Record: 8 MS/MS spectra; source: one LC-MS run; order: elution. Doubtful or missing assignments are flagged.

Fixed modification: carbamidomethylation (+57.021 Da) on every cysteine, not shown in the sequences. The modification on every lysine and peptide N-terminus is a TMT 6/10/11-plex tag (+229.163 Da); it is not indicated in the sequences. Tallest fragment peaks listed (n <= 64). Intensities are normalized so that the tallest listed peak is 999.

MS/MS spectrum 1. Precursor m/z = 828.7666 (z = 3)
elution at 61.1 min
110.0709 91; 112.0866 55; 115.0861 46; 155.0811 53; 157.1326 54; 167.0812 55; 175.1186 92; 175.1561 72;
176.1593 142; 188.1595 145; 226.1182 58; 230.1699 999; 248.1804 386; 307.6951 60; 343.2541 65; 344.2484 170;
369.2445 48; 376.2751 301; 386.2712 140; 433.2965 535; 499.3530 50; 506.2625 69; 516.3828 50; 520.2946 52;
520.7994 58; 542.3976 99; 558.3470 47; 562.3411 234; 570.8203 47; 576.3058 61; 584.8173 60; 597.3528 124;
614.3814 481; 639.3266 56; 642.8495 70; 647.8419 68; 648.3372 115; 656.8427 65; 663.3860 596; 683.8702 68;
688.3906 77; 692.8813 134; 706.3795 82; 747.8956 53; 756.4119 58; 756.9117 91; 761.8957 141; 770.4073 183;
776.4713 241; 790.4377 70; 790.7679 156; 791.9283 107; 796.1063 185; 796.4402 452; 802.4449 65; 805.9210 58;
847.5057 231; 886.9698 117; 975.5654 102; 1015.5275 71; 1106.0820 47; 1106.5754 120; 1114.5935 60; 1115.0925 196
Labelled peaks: [(112.0866, "immonium R-NH3"), (230.1699, "intact tag"), (307.6951, "b3++"), (376.2751, "y1+"), (386.2712, "b1+"), (433.2965, "y2+"), (499.3530, "b2+"), (520.2946, "b7-H3PO4++"), (520.7994, "b7-H3PO4++ 13C"), (562.3411, "y3+"), (584.8173, "b8-H3PO4++"), (597.3528, "b3-NH3+"), (614.3814, "b3+"), (656.8427, "b10-H3PO4++"), (663.3860, "y4+"), (706.3795, "b11-H3PO4++"), (770.4073, "b12-H3PO4++"), (776.4713, "y5+"), (796.1063, "parent-H3PO4+++"), (796.4402, "parent-H3PO4+++ 13C"), (805.9210, "b13-H3PO4++"), (847.5057, "y6+"), (886.9698, "y15-H3PO4++"), (975.5654, "y7+")]
Possible sequences:
* RLDS[+79.9663]RAEEGSVQAITEGK	95%
Mass error: -0.3 ppm
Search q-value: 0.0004
Protein match: Tubby-related protein 4 (TULP4, Q9NRJ4)
Order not shown by the fragments: S4-V11

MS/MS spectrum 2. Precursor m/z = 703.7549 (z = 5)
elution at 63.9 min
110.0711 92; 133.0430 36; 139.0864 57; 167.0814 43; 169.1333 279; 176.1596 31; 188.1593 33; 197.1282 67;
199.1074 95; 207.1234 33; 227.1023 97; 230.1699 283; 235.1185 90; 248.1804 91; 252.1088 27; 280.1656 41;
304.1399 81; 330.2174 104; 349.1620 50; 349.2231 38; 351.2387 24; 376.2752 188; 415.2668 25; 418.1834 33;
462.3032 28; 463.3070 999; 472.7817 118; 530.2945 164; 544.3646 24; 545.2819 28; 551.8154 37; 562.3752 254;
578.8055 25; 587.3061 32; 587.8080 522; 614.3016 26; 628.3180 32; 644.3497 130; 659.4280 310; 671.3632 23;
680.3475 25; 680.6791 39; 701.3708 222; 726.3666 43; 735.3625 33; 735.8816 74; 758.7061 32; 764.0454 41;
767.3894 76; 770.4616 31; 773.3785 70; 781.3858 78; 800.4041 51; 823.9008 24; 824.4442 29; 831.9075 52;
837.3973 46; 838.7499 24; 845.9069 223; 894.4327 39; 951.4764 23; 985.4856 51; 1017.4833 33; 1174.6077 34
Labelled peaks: [(110.0711, "immonium H"), (133.0430, "immonium C(cam)"), (169.1333, "int. PV-CO"), (197.1282, "int. PV"), (199.1074, "int. TP"), (207.1234, "int. PH-CO"), (227.1023, "int. EP"), (230.1699, "intact tag"), (235.1185, "int. PH"), (252.1088, "int. HN"), (330.2174, "y4++"), (349.1620, "int. PHN"), (351.2387, "b2++"), (376.2752, "y1+"), (415.2668, "b3++"), (463.3070, "y2+"), (472.7817, "b4++"), (530.2945, "b5++"), (544.3646, "y3-H2O+"), (562.3752, "y3+"), (578.8055, "b6-H2O++"), (587.8080, "b6++"), (644.3497, "b7++"), (659.4280, "y4+"), (701.3708, "b8++"), (770.4616, "y5-H2O+"), (781.3858, "b9++"), (837.3973, "b10-NH3++"), (845.9069, "b10++"), (894.4327, "b11++"), (985.4856, "b13-H3PO4++"), (1174.6077, "b6+")]
Possible sequences:
* NKQDDDLNCEPLS[+79.9663]PHNITPEPVSK	75%
* NKQDDDLNCEPLSPHNIT[+79.9663]PEPVSK	20%
Protein match: Activating transcription factor 7-interacting protein 1 (ATF7IP, Q6VMQ6)

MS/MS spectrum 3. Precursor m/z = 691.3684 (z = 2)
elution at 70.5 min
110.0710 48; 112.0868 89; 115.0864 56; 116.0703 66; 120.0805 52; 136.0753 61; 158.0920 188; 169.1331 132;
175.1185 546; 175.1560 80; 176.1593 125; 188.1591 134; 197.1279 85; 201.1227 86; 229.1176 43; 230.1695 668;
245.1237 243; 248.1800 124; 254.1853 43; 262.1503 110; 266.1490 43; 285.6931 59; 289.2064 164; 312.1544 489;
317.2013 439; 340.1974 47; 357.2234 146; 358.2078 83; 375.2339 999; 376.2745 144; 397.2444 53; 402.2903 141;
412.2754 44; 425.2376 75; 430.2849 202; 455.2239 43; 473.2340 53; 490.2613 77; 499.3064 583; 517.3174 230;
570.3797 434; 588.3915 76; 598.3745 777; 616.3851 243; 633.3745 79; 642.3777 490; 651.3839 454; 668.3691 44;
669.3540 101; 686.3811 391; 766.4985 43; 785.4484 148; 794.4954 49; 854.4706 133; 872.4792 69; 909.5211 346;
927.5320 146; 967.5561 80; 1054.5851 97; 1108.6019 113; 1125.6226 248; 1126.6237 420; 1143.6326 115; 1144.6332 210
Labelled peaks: [(112.0868, "immonium R-NH3"), (158.0920, "y1-NH3+"), (169.1331, "int. VP-CO"), (175.1185, "y1+"), (197.1279, "int. VP"), (201.1227, "int. LS"), (229.1176, "int. DL"), (230.1695, "intact tag"), (245.1237, "y2-NH3+"), (262.1503, "y2+"), (289.2064, "a1+"), (312.1544, "int. PVD"), (317.2013, "b1+"), (357.2234, "y3-H2O+"), (358.2078, "y3-NH3+"), (375.2339, "y3+"), (402.2903, "a2+"), (412.2754, "b2-H2O+"), (425.2376, "int. PVDL"), (430.2849, "b2+"), (473.2340, "y4-NH3+"), (490.2613, "y4+"), (499.3064, "b3-H3PO4+"), (598.3745, "b4-H3PO4+"), (642.3777, "parent-H3PO4++"), (668.3691, "y6-H2O+"), (669.3540, "y6-NH3+"), (686.3811, "y6+"), (785.4484, "y7+"), (794.4954, "b6-H3PO4+"), (854.4706, "y8-H3PO4+"), (909.5211, "b7-H3PO4+"), (967.5561, "y9-H3PO4+")]
Possible sequences:
* SLS[+79.9663]VPVDLSR	99%
Mass error: +0.4 ppm
Protein match: Protein FAM53C (FAM53C, Q9NYF3)
Order not shown by the fragments: P5-V6

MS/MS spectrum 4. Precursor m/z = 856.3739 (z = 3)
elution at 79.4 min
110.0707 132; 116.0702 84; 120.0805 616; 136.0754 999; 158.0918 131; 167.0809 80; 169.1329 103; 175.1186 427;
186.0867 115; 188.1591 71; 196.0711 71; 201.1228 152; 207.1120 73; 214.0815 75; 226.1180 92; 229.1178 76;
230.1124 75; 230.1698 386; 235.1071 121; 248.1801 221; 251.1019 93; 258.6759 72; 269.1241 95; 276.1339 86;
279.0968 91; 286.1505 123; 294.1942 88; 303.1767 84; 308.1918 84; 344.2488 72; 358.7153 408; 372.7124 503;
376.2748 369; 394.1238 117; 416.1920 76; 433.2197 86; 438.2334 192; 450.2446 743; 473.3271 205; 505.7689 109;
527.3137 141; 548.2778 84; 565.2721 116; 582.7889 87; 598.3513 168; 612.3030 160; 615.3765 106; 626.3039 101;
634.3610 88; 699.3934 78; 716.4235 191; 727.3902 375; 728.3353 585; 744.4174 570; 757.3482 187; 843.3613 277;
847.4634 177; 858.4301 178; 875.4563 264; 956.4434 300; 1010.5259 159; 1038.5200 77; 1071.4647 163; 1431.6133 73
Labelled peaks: [(120.0805, "immonium F"), (136.0754, "immonium Y"), (158.0918, "y1-NH3+"), (175.1186, "y1+"), (201.1228, "int. DL-CO"), (207.1120, "int. SF-CO"), (229.1178, "int. DL"), (230.1124, "int. SAA"), (230.1698, "intact tag"), (235.1071, "int. SF"), (251.1019, "int. DY-CO"), (276.1339, "int. FQ"), (279.0968, "int. DY"), (286.1505, "y2-NH3+"), (303.1767, "y2+"), (308.1918, "b4++"), (372.7124, "b5++"), (394.1238, "int. DYD"), (433.2197, "y3-NH3+"), (438.2334, "b6++"), (450.2446, "y3+"), (527.3137, "b3-NH3+"), (548.2778, "b8++"), (565.2721, "y4+"), (582.7889, "b9-H3PO4++"), (598.3513, "b4-NH3+"), (615.3765, "b4+"), (626.3039, "b10-H3PO4++"), (716.4235, "a5+"), (727.3902, "b5-NH3+"), (728.3353, "y5+"), (744.4174, "b5+"), (757.3482, "b12-H3PO4++"), (843.3613, "y6+"), (847.4634, "a6+"), (858.4301, "b6-NH3+"), (875.4563, "b6+"), (956.4434, "y7+"), (1010.5259, "a7+"), (1038.5200, "b7+"), (1071.4647, "y8+"), (1431.6133, "y12-H3PO4+")]
Possible sequences:
* RSAAEMYGS[+79.9663]SFDLDYDFQR	75%
* RSAAEMYGSS[+79.9663]FDLDYDFQR	20%
Protein match: Isoform C1 of Heterogeneous nuclear ribonucleoproteins C1/C2 (HNRNPC, P07910-2)

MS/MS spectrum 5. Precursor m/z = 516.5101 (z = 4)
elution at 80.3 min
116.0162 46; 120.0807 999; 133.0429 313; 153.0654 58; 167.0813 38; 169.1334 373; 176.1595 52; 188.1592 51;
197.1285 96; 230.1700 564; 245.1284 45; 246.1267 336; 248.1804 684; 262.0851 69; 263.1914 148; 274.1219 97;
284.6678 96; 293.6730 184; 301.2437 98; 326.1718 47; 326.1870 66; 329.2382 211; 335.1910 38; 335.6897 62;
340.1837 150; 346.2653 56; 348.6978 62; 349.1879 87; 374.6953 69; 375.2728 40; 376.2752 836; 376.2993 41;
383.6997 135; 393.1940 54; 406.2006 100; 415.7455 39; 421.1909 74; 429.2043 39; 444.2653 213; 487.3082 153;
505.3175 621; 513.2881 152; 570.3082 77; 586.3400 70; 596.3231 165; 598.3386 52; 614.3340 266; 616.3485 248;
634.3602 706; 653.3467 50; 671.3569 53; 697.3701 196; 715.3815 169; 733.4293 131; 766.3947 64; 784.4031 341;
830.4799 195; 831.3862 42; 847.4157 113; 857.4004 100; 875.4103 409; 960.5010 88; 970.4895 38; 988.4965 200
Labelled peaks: [(120.0807, "immonium F"), (133.0429, "immonium C(cam)"), (169.1334, "int. PV-CO"), (197.1285, "int. PV"), (230.1700, "intact tag"), (245.1284, "int. FP"), (246.1267, "int. CL-CO"), (262.0851, "int. TC"), (274.1219, "int. CL"), (301.2437, "a1+"), (326.1718, "int. PVE"), (329.2382, "b1+"), (376.2752, "y1+"), (415.7455, "y5++"), (421.1909, "int. CLF"), (444.2653, "b2+"), (487.3082, "y2-H2O+"), (505.3175, "y2+"), (513.2881, "b3-H3PO4+"), (614.3340, "b4-H3PO4+"), (616.3485, "y3-H2O+"), (634.3602, "y3+"), (715.3815, "b5-H3PO4+"), (733.4293, "y4+"), (830.4799, "y5+"), (875.4103, "b6-H3PO4+"), (988.4965, "b7-H3PO4+")]
Possible sequences:
* VDS[+79.9663]TTCLFPVEEK	80%
* VDST[+79.9663]TCLFPVEEK	10%
* VDSTT[+79.9663]CLFPVEEK	10%
Protein match: Glutamine--fructose-6-phosphate aminotransferase [isomerizing] 1 (GFPT1, Q06210)

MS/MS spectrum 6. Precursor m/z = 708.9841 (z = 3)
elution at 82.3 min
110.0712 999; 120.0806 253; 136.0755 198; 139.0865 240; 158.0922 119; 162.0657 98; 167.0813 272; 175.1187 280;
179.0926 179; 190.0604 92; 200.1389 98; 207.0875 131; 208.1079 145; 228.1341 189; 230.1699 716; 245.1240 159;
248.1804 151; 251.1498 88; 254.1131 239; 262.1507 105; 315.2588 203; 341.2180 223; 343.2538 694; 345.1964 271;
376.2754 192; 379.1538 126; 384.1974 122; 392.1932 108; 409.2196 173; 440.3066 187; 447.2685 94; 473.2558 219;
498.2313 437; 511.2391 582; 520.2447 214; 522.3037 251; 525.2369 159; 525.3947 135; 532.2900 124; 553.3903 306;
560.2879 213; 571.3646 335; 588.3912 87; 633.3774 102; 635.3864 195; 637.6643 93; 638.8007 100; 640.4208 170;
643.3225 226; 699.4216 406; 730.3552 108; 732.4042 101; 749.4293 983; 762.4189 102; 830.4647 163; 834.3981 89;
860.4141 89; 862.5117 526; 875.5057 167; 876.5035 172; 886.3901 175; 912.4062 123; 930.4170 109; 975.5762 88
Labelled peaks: [(110.0712, "immonium H"), (120.0806, "immonium F"), (158.0922, "y1-NH3+"), (175.1187, "y1+"), (230.1699, "intact tag"), (245.1240, "y2-NH3+"), (262.1507, "y2+"), (341.2180, "int. INL"), (345.1964, "b1+"), (392.1932, "y3-NH3+"), (409.2196, "y3+"), (473.2558, "b2+"), (522.3037, "y4+"), (532.2900, "a3+"), (560.2879, "b3+"), (635.3864, "y5+"), (643.3225, "b4-H2O+"), (730.3552, "b5-H3PO4+"), (732.4042, "y6-NH3+"), (749.4293, "y6+"), (862.5117, "y7+")]
Possible sequences:
* DQSTS[+79.9663]MS[+79.9663]HINLLFSR	50%
* DQST[+79.9663]SMS[+79.9663]HINLLFSR	45%
Protein match: Protein FAM171A1 (FAM171A1, Q5VUB5)

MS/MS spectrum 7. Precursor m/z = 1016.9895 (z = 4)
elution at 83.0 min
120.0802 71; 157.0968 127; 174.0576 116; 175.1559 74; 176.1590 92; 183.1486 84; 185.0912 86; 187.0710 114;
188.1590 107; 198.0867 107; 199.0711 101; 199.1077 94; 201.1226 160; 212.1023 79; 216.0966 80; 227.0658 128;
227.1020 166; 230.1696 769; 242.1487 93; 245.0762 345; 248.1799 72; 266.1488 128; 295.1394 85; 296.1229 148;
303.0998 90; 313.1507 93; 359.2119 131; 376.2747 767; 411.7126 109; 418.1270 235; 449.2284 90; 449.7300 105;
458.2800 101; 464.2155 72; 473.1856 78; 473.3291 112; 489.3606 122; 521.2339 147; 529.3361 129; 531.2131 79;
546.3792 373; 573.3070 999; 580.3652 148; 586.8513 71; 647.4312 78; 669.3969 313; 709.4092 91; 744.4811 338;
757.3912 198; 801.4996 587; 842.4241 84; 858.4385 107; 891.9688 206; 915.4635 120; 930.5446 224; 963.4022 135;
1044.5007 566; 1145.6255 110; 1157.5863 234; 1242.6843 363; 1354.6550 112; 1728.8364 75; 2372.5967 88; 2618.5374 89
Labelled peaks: [(157.0968, "int. PS-CO"), (185.0912, "int. PS"), (187.0710, "int. GE"), (198.0867, "int. SQ-H2O"), (199.1077, "int. PT"), (201.1226, "int. SL"), (216.0966, "int. SQ"), (227.1020, "int. PE"), (230.1696, "intact tag"), (242.1487, "int. LQ"), (295.1394, "int. PSQ-H2O"), (313.1507, "int. PSQ"), (359.2119, "b1+"), (376.2747, "y1+"), (458.2800, "b2+"), (489.3606, "y2+"), (546.3792, "y3+"), (573.3070, "b3+"), (647.4312, "y4+"), (744.4811, "y5+"), (757.3912, "b5+"), (801.4996, "y6+"), (858.4385, "b6+"), (915.4635, "b7+"), (930.5446, "y7+"), (1044.5007, "b8+"), (1145.6255, "y9+"), (1157.5863, "b9+"), (1242.6843, "y10+"), (1354.6550, "b11-H3PO4+")]
Possible sequences:
* EVDPSTGELQS[+79.9663]LQMPESEGPSSLDPSQEGPTGLK	50%
* EVDPSTGELQSLQMPES[+79.9663]EGPSSLDPSQEGPTGLK	20%
* EVDPSTGELQSLQMPESEGPS[+79.9663]SLDPSQEGPTGLK	15%
* EVDPSTGELQSLQMPESEGPSS[+79.9663]LDPSQEGPTGLK	15%
Protein match: Sequestosome-1 (SQSTM1, Q13501)

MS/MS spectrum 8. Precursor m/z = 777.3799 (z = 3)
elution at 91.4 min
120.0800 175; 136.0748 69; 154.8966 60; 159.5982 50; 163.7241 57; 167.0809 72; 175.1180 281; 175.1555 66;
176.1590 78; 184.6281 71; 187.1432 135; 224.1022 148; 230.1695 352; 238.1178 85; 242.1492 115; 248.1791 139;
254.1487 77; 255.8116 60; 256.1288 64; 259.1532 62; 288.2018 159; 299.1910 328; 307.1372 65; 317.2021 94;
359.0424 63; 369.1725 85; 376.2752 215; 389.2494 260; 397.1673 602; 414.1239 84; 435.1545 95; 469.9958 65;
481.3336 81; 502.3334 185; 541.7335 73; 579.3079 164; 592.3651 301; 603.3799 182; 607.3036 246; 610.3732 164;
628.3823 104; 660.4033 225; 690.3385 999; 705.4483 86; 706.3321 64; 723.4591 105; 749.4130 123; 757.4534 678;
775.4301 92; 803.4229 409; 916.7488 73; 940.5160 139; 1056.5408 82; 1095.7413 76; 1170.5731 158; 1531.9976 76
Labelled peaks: [(175.1180, "y1+"), (230.1695, "intact tag"), (238.1178, "int. PGT-H2O"), (242.1492, "int. LQ"), (256.1288, "int. PGT"), (288.2018, "y2+"), (369.1725, "a1+"), (389.2494, "y3+"), (397.1673, "b1+"), (502.3334, "y4+"), (579.3079, "a3+"), (603.3799, "y5+"), (607.3036, "b3+"), (610.3732, "b4-H3PO4+"), (660.4033, "y6+"), (690.3385, "b4-H2O+"), (723.4591, "b5-H3PO4+"), (757.4534, "y7+"), (803.4229, "b5-H2O+"), (940.5160, "y9-H3PO4+"), (1170.5731, "y11-H3PO4+")]
Possible sequences:
* S[+79.9663]PLTILQDDNS[+79.9663]PGTLTLR	99%
Mass error: +0.3 ppm
Protein match: Cell division cycle-associated protein 3 (CDCA3, Q99618)
Order not shown by the fragments: P2-L3, T4-S11

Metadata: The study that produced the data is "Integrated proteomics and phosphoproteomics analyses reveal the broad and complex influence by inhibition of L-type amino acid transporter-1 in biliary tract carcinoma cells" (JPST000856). The origin of the sample is Homo sapiens. Experimental condition: strain: KKU-213; material: biliary tract cancer cells; extract: IMAC phosphopeptide enrichment. The digestion used trypsin. MS/MS acquired on Q Exactive.